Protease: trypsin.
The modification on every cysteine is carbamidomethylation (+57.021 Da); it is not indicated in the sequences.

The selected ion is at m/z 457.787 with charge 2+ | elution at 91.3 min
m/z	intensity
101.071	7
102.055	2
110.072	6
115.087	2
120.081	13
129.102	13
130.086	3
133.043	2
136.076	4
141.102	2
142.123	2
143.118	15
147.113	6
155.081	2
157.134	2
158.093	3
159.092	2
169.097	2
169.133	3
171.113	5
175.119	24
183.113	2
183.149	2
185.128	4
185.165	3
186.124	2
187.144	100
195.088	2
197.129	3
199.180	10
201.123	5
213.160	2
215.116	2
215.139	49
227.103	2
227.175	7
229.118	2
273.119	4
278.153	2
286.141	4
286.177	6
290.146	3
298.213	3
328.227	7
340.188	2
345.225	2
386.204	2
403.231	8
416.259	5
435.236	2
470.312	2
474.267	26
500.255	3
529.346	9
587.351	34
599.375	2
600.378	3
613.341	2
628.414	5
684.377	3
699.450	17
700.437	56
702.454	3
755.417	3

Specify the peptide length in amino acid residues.
8 residues.

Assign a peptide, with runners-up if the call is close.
{"TLLLAIDR": 0.98}

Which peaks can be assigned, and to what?
187.144 a2, 700.437 y6, 215.139 b2, 587.351 y5, 474.267 y4, 175.119 y1, 199.180 internal-LL-CO, 403.231 y3, 227.175 internal-LL, 328.227 b3, 201.123 internal-ID-CO, 185.128 internal-LA, 273.119 y2-NH3, 298.213 internal-LLA, 197.129 b2-H2O, 158.093 y1-NH3, 290.146 y2, 157.134 internal-LA-CO, 229.118 internal-ID, 386.204 y3-NH3

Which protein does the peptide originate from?
SID1 transmembrane family member 2 (Sidt2, Q8CIF6), residues 326 to 333.

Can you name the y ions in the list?
y1, y2, y3, y4, y5 and y6.

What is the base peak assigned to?
The peak at m/z 187.144 belongs to a2, i.e. the first 2 residues (TL), charge 1+, minus CO.